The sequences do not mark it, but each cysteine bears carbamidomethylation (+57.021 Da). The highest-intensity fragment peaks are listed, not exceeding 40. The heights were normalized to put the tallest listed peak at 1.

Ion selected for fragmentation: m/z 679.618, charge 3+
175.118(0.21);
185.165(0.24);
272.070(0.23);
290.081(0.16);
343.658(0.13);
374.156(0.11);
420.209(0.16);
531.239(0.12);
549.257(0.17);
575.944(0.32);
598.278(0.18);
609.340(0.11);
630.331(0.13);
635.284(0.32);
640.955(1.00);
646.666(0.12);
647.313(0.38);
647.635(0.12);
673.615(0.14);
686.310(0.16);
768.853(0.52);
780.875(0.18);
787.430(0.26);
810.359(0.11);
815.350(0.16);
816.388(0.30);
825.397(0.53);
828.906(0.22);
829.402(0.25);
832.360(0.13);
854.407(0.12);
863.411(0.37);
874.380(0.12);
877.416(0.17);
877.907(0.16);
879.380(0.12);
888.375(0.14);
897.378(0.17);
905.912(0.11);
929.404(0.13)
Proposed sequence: ECLGRPDS(ph)LNEHEGSEK
Reliability: 99%
Other candidates: none
Formula: C78H126N25O35PS
Calculated monoisotopic mass: 2035.8306 Da
Bond coverage: 6 of 16
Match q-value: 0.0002
Protein match: RB1-inducible coiled-coil protein 1 (Rb1cc1, Q9ESK9)
Position in protein: 215-231
Taxon: Mus musculus
Order not shown by the fragments: E1-C2, L3-L9, G14-K17
Identified fragments:
ion	m/z
b2-H2O	272.070
b2	290.081
y6 2+	343.658
y4	420.209
y5-H2O	531.239
y5	549.257
b5-H2O	598.278
p-H2O 3+	673.615
y6	686.310
y14-H3PO4 2+	768.853
b7-H2O	810.359
y7	815.350
y15-H3PO4 2+	825.397
b15-H3PO4 2+	832.360
y15 2+	874.380
b8-H3PO4	897.378
y8	929.404

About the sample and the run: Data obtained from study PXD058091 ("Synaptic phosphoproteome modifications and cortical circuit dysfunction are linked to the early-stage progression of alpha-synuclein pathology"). The sample under study is from Mus musculus. The sample: strain: C57; material: sensorimotor cortex homogenate; treatment: alpha-synuclein preformed fibrils; time: 3 months post-injection; extract: phosphopeptide enrichment (PolyMAC). Peptides were produced with trypsin as the protease. Note that the data were acquired on Orbitrap Fusion Lumos with HCD fragmentation.